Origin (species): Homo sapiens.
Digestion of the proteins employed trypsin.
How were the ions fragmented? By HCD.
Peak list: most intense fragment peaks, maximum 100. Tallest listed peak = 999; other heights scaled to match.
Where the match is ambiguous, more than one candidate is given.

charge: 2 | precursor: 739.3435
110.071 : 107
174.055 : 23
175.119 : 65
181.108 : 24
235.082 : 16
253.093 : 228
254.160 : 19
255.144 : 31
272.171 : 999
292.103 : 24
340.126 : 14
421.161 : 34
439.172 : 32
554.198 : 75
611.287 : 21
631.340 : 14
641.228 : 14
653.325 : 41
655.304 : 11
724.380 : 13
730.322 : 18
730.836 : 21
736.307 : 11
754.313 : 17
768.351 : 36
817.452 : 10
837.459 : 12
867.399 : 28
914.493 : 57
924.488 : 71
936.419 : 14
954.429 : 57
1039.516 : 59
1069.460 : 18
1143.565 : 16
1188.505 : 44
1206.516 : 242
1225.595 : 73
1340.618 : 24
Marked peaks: 175.119 y1, 272.171 y2, 611.287 y5, 837.459 y7, 924.488 y8, 1039.516 y9, 1225.595 y10, 1340.618 y11, 253.093 b2, 439.172 b3, 554.198 b4, 641.228 b5, 754.313 b6, 867.399 b7, 954.429 b8, 1206.516 b10, 254.160 y2-H2O, 255.144 y2-NH3, 235.082 b2-H2O, 421.161 b3-H2O, 736.307 b6-H2O, 936.419 b8-H2O, 1188.505 b10-H2O, 730.836 p-NH3++, 340.126 internal-SHD, 110.071 imm. H
Peptide candidates: {"HDWN(deam)SLLSHDPR": "99%"}
Mass error: -1.4 ppm
Matched intensity: 88%
Bonds covered: 10 of 11
Organism: Homo sapiens
Observed mass: 1476.672 Da
Residues the ladder does not order: H9-D10